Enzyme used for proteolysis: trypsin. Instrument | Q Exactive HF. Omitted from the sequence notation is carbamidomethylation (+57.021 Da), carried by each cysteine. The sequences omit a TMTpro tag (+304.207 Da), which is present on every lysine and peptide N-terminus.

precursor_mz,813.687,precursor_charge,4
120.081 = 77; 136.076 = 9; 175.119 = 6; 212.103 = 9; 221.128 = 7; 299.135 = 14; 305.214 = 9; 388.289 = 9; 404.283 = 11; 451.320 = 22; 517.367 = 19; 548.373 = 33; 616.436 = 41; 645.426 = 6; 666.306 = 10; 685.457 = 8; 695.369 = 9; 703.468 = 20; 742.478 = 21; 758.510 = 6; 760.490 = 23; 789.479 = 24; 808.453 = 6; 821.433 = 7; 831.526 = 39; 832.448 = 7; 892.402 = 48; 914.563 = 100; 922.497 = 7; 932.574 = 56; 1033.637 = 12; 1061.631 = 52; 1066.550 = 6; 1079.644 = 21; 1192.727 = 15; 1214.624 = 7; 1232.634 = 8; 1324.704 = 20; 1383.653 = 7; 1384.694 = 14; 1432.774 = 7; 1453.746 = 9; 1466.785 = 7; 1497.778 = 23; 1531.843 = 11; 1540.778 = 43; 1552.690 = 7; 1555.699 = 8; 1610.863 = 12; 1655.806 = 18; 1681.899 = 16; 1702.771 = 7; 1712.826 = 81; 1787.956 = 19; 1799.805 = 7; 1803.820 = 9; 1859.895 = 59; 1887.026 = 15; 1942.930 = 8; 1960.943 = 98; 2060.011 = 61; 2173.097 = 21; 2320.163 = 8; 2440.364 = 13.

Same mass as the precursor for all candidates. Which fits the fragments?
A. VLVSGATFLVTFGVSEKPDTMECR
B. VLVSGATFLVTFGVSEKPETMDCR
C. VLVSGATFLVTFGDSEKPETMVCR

C = VLVSGATFLVTFGDSEKPETMVCR. Count of matched b and y ions: 17 for A, 17 for B and 22 for C.

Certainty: firm
Peak identities: 120.081 is imm(F); 175.119 is y1; 305.214 is intact tag; 404.283 is b1; 517.367 is b2; 616.436 is b3; 666.306 is y5; 685.457 is b4-18; 703.468 is b4; 742.478 is b5-18; 760.490 is b5; 831.526 is b6; 892.402 is y7; 914.563 is b7-18; 932.574 is b7; 1061.631 is b8-18; 1079.644 is b8; 1192.727 is b9; 1324.704 is y8; 1453.746 is y9; 1540.778 is y10; 1655.806 is y11; 1712.826 is y12; 1859.895 is y13; 1942.930 is y14-18; 1960.943 is y14; 2060.011 is y15; 2173.097 is y16; 2320.163 is y17; 2440.364 is b18-17